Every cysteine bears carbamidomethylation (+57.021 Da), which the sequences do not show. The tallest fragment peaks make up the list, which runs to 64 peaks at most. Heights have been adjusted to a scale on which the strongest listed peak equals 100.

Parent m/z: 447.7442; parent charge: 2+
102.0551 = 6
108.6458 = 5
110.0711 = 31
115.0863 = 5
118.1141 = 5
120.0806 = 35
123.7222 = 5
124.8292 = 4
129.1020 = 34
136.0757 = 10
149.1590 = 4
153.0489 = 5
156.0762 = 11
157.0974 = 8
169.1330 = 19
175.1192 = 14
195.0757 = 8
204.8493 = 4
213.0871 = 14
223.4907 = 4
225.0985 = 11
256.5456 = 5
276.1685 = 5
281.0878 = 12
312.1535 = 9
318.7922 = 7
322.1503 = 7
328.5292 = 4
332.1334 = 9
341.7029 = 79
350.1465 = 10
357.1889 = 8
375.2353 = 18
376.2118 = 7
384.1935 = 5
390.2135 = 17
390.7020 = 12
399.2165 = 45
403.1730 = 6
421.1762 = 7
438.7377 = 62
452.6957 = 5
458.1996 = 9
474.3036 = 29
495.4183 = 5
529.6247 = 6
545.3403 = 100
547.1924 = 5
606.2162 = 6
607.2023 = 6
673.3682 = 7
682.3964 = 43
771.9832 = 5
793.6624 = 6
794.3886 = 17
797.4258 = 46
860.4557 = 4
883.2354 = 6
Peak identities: 175.1192 -> y1; 276.1685 -> y2; 375.2353 -> y3; 474.3036 -> y4; 545.3403 -> y5; 682.3964 -> y6; 341.7029 -> y6²⁺; 797.4258 -> y7; 399.2165 -> y7²⁺; 213.0871 -> b2; 350.1465 -> b3; 390.2135 -> y7-H2O²⁺; 390.7020 -> y7-NH3²⁺; 195.0757 -> b2-H2O; 332.1334 -> b3-H2O; 403.1730 -> b4-H2O; 322.1503 -> a3; 438.7377 -> precursor-H2O²⁺; 110.0711 -> immonium H
Top candidate: PN(deam)HAVVTR, 99%
Mass error: +2.2 ppm; Backbone bonds with an ion: 7 of 7; Protein match: Serotransferrin (TF, P02787); Organism: Homo sapiens; Measured neutral mass: 893.474 Da; Order not fixed by the main ion series: none

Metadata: The origin of the sample is Homo sapiens. The fragmentation method was HCD.